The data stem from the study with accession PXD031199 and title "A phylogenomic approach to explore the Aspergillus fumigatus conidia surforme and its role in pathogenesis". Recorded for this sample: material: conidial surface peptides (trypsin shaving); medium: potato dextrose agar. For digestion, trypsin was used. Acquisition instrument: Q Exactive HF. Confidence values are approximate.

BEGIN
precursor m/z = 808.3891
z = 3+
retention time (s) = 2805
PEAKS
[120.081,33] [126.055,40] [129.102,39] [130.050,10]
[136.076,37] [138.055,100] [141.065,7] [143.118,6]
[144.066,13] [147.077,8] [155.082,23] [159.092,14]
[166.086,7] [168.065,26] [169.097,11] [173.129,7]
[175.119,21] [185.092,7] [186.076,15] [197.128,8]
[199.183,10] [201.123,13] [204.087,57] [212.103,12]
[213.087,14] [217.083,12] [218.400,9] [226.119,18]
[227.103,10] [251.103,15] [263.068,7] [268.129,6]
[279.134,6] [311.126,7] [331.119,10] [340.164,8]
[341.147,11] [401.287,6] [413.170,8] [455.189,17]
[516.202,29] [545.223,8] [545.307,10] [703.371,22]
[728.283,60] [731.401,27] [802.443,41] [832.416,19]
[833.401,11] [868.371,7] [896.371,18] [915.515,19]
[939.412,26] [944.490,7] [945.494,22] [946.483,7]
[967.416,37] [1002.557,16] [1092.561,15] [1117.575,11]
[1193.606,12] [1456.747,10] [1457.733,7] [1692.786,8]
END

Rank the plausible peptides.
* DREDPDPAAPGANDSLASENLLR, 99%

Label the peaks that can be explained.
b_6 at 728.28; y_7 at 802.44; b_9 at 967.42; b_4 at 516.20; y_6 at 731.40; a_9 at 939.41; y_1 at 175.12; y_8 at 915.52; internal-APG at 226.12; b_8 at 896.37; internal-PGAND at 455.19; y_9 at 1002.56; y_10 at 1117.58; y_14 at 1456.75; internal-PGAN at 340.16; b_7 2+ at 413.17; y_3 at 401.29

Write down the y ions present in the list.
y1, y3, y6, y7, y8, y9, y10 and y14.

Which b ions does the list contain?
b4, b6, b7, b8 and b9.

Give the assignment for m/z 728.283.
The peak at m/z 728.283 is assigned to b_6, which represents the first 6 residues (DREDPD), charge 1+.

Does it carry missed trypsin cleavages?
The number of missed sites is 1: after R2.